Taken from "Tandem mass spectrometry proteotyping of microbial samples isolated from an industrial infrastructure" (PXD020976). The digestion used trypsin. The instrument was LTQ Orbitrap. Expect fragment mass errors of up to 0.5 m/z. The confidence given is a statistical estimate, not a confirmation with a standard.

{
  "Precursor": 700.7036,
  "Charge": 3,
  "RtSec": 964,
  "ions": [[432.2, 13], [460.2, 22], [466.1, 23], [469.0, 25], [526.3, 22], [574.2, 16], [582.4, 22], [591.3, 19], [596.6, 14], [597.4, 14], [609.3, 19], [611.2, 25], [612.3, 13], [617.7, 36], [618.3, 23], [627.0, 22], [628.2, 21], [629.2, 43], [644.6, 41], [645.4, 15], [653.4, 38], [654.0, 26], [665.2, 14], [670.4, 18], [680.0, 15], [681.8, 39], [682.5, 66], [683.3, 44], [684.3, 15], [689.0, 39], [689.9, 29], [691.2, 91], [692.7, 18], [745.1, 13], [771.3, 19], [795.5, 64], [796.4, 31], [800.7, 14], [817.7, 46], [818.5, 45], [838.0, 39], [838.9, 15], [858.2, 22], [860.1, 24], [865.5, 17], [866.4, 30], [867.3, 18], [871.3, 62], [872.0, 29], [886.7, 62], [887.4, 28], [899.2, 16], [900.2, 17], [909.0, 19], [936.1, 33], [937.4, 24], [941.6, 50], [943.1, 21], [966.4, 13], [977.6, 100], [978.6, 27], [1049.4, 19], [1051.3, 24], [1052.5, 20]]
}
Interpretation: TNIHGAENVINAAIANNVHK (0.99)
Modified residues: none; Monoisotopic mass: 2099.0872 Da; Precursor error: +0.8 ppm; Explained intensity: 38%; Bonds covered: 11 of 19; Source protein: UDP-N-acetylglucosamine 4,6-dehydratase (Inverting) (pseB, A0A2P4RI75); Location: 100-119; Order taken from the database: T1-N2, G5-I10, N16-V18
Interpreted peaks: 611.2 -> y5, 682.5 -> y6, 795.5 -> y7, 866.4 -> y8, 526.3 -> y10(2+), 817.7 -> y16(2+), 886.7 -> y17(2+), 943.1 -> y18(2+), 629.2 -> y18(3+), 466.1 -> b4, 1049.4 -> b10, 582.4 -> b11(2+), 617.7 -> b12(2+), 653.4 -> b13(2+), 909.0 -> b18(2+), 977.6 -> b19(2+), 612.3 -> y5 iso1, 796.4 -> y7 iso1, 867.3 -> y8 iso1